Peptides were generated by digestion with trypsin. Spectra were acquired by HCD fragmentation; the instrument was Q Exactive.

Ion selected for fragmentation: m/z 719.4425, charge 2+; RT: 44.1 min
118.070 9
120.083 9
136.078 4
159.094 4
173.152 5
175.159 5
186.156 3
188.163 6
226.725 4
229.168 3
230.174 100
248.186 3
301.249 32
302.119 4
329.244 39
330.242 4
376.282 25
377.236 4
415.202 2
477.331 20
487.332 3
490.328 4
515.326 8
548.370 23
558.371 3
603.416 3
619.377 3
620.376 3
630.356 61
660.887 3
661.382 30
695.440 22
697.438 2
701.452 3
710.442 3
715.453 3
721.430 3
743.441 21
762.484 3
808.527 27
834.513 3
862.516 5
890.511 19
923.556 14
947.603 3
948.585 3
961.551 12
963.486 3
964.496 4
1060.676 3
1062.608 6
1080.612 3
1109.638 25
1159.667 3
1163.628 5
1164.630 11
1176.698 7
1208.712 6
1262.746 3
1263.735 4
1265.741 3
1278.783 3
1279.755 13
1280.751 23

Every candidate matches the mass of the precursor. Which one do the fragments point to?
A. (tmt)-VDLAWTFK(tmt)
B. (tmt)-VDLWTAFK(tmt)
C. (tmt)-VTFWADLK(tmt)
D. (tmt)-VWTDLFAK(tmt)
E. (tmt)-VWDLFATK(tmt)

E ((tmt)-VWDLFATK(tmt)). The number of matched b and y ions is 4 for A, 6 for B, 4 for C, 6 for D and 14 for E.

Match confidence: high, 99%
Assigned peaks: 120.08 = F immonium; 159.09 = W immonium; 230.17 = cleaved tag; 301.25 = a1; 302.12 = internal WD; 329.24 = b1; 330.24 = b1 isotope; 376.28 = y1; 415.20 = internal WDL; 477.33 = y2; 487.33 = a2; 515.33 = b2; 548.37 = y3; 630.36 = b3; 695.44 = y4; 710.44 = precursor-H2O++; 715.45 = a4; 743.44 = b4; 808.53 = y5; 862.52 = a5; 890.51 = b5; 923.56 = y6; 961.55 = b6; 1062.61 = b7; 1109.64 = y7